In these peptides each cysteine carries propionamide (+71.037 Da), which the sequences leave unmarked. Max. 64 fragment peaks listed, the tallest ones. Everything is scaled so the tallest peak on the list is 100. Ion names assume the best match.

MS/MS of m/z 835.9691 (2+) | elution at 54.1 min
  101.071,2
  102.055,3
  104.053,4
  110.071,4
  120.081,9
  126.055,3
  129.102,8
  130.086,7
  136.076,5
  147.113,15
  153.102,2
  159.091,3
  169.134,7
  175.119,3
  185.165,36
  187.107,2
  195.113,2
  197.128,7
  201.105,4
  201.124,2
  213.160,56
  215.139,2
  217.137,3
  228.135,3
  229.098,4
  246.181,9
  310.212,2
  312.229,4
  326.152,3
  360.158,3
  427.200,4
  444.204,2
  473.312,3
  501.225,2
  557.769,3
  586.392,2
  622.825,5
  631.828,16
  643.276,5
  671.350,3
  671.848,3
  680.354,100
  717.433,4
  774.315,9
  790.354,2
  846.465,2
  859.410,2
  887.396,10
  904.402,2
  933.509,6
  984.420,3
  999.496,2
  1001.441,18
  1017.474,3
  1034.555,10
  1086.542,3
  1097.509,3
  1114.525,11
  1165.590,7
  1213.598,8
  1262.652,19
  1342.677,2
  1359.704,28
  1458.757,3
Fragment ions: 147.11 [y1], 246.18 [y2], 473.31 [y4], 586.39 [y5], 717.43 [y6], 933.51 [y8], 1034.56 [y9], 1165.59 [y10], 1262.65 [y11], 631.83 [y11++], 1359.70 [y12], 680.35 [y12++], 1458.76 [y13], 213.16 [b2], 312.23 [b3], 129.10 [y1-H2O], 130.09 [y1-NH3], 622.83 [y11-H2O++], 1342.68 [y12-NH3], 671.35 [y12-H2O++], 185.17 [a2], 169.13 [internal VP-CO], 195.11 [internal PP], 197.13 [internal VP], 201.11 [internal PM-CO], 228.14 [internal LN], 229.10 [internal PM], 310.21 [internal IVP], 326.15 [internal PPM], 427.20 [internal PPMT], 643.28 [internal PPMTSE], 102.06 [Imm-E], 104.05 [Imm-M], 671.85 [y12-H2O++ M+1]
Sequence: VIVPPMTSEMLNLVK
Assignment confidence: 0.99
Mods: none
Calculated mass: 1669.9147 Da
Error: +5.4 ppm
Matched intensity: 76%
Backbone bonds with an ion: 11 of 14
Stretches of unproven order: V1-I2, S8-E9, N12-L13

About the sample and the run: The protease here was trypsin. Instrument of acquisition: Q Exactive.